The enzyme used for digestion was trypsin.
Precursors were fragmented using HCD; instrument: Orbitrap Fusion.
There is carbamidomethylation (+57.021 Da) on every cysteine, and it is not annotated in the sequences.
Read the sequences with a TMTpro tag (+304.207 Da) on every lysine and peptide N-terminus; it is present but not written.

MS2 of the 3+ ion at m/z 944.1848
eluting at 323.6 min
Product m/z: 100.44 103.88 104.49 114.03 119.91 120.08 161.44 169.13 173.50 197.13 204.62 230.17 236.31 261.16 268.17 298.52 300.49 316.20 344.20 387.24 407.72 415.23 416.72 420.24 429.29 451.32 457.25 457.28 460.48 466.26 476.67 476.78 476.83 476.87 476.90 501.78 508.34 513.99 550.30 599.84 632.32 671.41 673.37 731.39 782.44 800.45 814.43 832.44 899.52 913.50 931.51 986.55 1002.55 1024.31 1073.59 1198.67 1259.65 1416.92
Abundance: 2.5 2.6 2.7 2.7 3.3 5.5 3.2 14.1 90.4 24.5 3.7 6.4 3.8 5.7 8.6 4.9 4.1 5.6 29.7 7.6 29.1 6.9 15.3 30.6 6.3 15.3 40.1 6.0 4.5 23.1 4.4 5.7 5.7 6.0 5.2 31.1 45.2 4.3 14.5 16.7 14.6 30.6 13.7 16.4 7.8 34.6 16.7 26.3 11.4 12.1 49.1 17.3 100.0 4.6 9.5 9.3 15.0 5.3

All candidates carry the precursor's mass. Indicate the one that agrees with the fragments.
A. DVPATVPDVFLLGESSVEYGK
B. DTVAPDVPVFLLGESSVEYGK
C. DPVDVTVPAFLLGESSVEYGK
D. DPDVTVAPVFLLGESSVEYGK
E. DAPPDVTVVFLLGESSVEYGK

(D)
A count of matched b and y ions gives 10 for A, 11 for B, 12 for C, 15 for D and 10 for E.

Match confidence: almost certain
Peak assignments: F immonium 120.08; PV-CO internal 169.13; PV internal 197.13; FL internal 261.16; VAP internal 268.17; PVF internal 344.20; APVF internal 415.23; b1 420.24; y1 451.32; PVFL internal 457.28; y2 508.34; b3 632.32; y3 671.41; b4 731.39; y4-H2O 782.44; y4 800.45; b5-H2O 814.43; b5 832.44; y5 899.52; b6-H2O 913.50; b6 931.51; y6 986.55; b7 1002.55; y7 1073.59; b9 1198.67; y9 1259.65